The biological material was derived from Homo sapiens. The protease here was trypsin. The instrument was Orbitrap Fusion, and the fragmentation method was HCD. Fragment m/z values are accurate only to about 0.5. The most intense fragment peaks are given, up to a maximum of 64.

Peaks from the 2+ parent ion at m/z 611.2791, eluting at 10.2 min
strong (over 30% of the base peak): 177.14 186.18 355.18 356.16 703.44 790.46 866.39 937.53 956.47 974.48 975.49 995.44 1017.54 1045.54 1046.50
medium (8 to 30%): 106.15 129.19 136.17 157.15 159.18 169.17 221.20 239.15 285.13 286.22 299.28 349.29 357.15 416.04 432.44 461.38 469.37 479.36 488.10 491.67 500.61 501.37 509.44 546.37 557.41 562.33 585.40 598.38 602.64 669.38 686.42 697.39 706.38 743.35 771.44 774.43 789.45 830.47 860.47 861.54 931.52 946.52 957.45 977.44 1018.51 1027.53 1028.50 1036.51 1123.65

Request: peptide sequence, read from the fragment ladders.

The precursor ion at m/z 611.2791 carries charge 2+, so its neutral mass is 1220.544 Da.

y series read C-terminus first; origin at water plus a proton (19.018):
y1 106.15: +87.13 = S
y2 177.14: +70.99 = A
y? 479.36: +302.22 = a gap of unknown composition
y? 774.43: +295.07 = a gap of unknown composition
y? 1036.51: +262.08 = a mass that would fit D + F, or D + M(+15.99), or M + M, or V + Y
Mass difference, last y ion to MH+: 185.04 = a mass that would fit A + N, or G + K/Q

Take a proton (1.007) as the start and read the b series from the N-terminus:
b2 186.18: +185.17 = a mass that would fit A + N, or G + K/Q
b3 349.29: +163.11 = Y
b5 585.40: +236.11 = a mass that would fit H + V
b6 686.42: +101.02 = T
b7 743.35: +56.93 = G
b8 830.47: +87.12 = S
b10 974.48: +144.01 = a mass that would fit G + S
b11 1045.54: +71.06 = A
Delta mass, final b ion to full peptide (MH+ minus water): 158.00 = a mass that would fit A + S, or G + T

Between the cleavages of b 349.29 and y 774.43, by the precursor mass: 98.84 = V
Between the cleavages of b 585.40 and y 774.43, by the precursor mass: 137.27 = H

Result: <gap 185.17>YVHTGS<gap 144.01>AAS, incomplete where a mass is shown.

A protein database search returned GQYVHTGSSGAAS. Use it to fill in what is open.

Gap 185.17 -> GQ (185.080)
Gap 144.01 -> SG (144.053)
Total: 1220.542 Da calculated, 1220.544 Da from the precursor.

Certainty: 99%
Peak annotations: y1 (106.15), imm Y (136.17), y2-18 (159.18), b2-17 (169.17), y2 (177.14), b2 (186.18), b3 (349.29), y6 (479.36), a5 (557.41), b5 (585.40), parent-18(2+) (602.64), b6-17 (669.38), b6 (686.42), b7 (743.35), y9 (774.43), b8 (830.47), a10 (946.52), b10-18 (956.47), b10 (974.48), b10 M+1 (975.49), b11-18 (1027.53), y11 (1036.51), b11 (1045.54), b11 M+1 (1046.50)